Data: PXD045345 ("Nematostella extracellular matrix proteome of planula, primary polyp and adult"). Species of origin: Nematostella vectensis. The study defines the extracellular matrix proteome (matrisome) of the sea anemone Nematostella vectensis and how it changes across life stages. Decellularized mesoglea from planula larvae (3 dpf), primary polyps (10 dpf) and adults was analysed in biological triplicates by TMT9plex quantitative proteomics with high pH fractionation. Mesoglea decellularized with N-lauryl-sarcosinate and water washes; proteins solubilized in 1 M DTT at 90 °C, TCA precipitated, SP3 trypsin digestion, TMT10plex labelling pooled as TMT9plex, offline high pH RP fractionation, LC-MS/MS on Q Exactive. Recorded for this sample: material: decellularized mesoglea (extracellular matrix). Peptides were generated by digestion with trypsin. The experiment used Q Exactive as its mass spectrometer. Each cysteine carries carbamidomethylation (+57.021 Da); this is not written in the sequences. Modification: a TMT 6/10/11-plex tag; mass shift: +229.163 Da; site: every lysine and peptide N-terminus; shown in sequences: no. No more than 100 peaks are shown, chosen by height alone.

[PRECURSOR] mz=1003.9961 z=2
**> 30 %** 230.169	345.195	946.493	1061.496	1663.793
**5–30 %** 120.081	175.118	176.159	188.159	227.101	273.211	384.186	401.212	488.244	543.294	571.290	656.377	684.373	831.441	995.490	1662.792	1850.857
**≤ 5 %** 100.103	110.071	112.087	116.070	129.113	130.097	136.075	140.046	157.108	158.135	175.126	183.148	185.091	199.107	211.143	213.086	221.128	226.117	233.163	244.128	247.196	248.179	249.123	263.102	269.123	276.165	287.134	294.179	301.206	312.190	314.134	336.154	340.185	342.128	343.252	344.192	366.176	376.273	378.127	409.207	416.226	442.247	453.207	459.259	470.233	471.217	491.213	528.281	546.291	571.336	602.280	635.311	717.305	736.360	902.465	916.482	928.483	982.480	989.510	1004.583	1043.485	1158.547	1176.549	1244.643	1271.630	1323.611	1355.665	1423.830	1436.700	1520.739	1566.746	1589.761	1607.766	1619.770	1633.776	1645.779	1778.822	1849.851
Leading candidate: DPEIFDDPLTFSPER [very strong]
Modified residues: only the fixed ones | Elemental formula: C88[13C]4H136N19[15N]O30 | Calculated mass: 2005.9836 Da | Backbone bonds with an ion: 12 of 14 | Residues whose order the peaks leave open: P13-E14
Labelled peaks: imm. R-NH3 (112.087) | imm. F (120.081) | imm. R (129.113) | y1-H2O (157.108) | y1 (175.118) | PL-CO internal (183.148) | SP internal (185.091) | PE-CO internal (199.107) | PL internal (211.143) | DP internal (213.086) | TF-CO internal (221.128) | PE internal (227.101) | tag ion (230.169) | TF internal (249.123) | FD internal (263.102) | y2-NH3 (287.134) | PLT-H2O internal (294.179) | PLT internal (312.190) | SPE internal (314.134) | TFS internal (336.154) | PEI internal (340.185) | b1 (345.195) | FDD internal (378.127) | y3-NH3 (384.186) | y3 (401.212) | b2 (442.247) | PLTF internal (459.259) | y4-H2O (470.233) | y4-NH3 (471.217) | y4 (488.244) | IFDD internal (491.213) | a3 (543.294) | PLTFS internal (546.291) | b3 (571.290) | PEIFD internal (602.280) | y5 (635.311) | a4 (656.377) | b4 (684.373) | PEIFDD internal (717.305) | y6 (736.360) | b5 (831.441) | y8-H2O (928.483) | y8 (946.493) | b7-H2O (1043.485) | b7 (1061.496) | b8 (1158.547) | y10 (1176.549) | b9 (1271.630) | y11 (1323.611) | y12 (1436.700) | y14-NH3 (1645.779) | y14 (1662.792)